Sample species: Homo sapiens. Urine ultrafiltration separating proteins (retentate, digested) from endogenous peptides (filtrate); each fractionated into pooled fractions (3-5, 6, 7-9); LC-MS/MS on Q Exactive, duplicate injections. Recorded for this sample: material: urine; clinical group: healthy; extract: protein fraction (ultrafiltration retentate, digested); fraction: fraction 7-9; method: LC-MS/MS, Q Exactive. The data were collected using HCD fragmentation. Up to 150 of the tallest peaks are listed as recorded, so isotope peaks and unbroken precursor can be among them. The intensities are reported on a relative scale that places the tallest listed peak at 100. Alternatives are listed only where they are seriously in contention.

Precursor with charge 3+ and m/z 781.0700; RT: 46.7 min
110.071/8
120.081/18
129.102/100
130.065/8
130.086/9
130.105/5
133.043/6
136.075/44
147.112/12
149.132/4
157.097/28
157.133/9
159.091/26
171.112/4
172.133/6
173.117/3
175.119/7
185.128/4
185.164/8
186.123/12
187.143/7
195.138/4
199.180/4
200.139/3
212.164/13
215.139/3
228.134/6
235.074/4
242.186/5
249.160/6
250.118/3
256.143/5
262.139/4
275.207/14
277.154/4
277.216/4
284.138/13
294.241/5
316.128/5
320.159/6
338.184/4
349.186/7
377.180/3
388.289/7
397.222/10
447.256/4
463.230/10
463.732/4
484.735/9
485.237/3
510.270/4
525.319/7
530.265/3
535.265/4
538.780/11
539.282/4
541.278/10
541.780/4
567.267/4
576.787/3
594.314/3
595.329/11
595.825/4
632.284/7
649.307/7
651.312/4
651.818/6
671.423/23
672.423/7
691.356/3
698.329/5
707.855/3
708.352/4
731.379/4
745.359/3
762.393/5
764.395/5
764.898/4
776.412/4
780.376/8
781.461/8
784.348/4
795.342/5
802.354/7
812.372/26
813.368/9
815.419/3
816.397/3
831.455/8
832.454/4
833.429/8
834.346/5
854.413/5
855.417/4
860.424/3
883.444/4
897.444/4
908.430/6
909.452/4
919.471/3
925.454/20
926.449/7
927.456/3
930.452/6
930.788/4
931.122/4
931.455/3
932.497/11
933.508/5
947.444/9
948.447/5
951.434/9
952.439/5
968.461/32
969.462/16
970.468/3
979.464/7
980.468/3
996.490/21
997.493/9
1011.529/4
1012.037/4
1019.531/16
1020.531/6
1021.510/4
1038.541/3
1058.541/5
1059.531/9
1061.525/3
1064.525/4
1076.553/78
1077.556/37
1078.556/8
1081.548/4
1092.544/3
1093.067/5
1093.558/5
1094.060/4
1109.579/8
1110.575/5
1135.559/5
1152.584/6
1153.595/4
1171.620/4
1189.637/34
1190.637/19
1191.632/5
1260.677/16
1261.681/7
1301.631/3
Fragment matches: 129.102 a_1 | 1076.553 y_9 | 136.075 imm(Y) | 1077.556 y_9 isotope | 1189.637 y_10 | 968.461 b_7 | 157.097 b_1 | 159.091 imm(W) | 671.423 y_5 | 1190.637 y_10 isotope | 969.462 b_7 isotope | 1019.531 y_8 | 1260.677 y_11 | 275.207 y_2 | 284.138 int. PW | 147.112 y_1 | 186.123 int. GK | 595.329 y_10^2+ | 538.780 y_9^2+ | 932.497 y_7 | 397.222 int. PWL | 541.278 b_8^2+ | 951.434 b_7-NH3 | 484.735 b_7^2+ | 157.133 int. LA-CO | 130.086 y_1-NH3 | 1059.531 y_9-NH3 | 831.455 y_6 | 1078.556 y_9 2nd isotope | 349.186 a_3 | 672.423 y_5 isotope | 1261.681 y_11 isotope | 388.289 y_3 | 525.319 int. PWLK | 320.159 b_2 | 1152.584 b_9 | 228.134 int. NL | 1020.531 y_8 isotope | 133.043 imm(C(cam)) | 1135.559 b_9-NH3 | 854.413 b_6 | 952.439 b_7-NH3 isotope | 1191.632 y_10 2nd isotope | 933.508 y_7 isotope | 1093.067 y_18^2+ | 130.105 a_1 isotope | 256.143 int. PW-CO | 242.186 int. LK | 1058.541 y_9-H2O | 185.128 int. LA | 541.780 b_8^2+ isotope | 535.265 int. YGKW | 855.417 b_6 isotope | 1012.037 y_17^2+ isotope | 510.270 y_8^2+ | 1153.595 b_9 isotope | 1064.525 b_8-NH3 | 171.112 int. IG | 832.454 y_6 isotope | 539.282 y_9^2+ isotope | 1081.548 b_8 | 1171.620 y_10-H2O | 1011.529 y_17^2+ | 485.237 b_7^2+ isotope | 200.139 int. NL-CO | 377.180 b_3 | 970.468 b_7 2nd isotope | 691.356 b_5 | 576.787 b_9^2+ | 530.265 y_9-NH3^2+
Top hit: [Carbamyl]-IYGKWYNLAIGSTC[Carbamidomethyl]PWLKK
Assignment confidence: highly likely, 90%
Modified residues: carbamylation on the N-terminus and carbamidomethylation on C14; Theoretical neutral mass: 2340.2089 Da; Intensity explained: 63%; Backbone bonds with an ion: 16 of 18; Protein match: Protein AMBP (AMBP, P02760); Residues: 40-58; Protein's organism: Homo sapiens; Order not shown by the fragments: K4-W5, P15-W16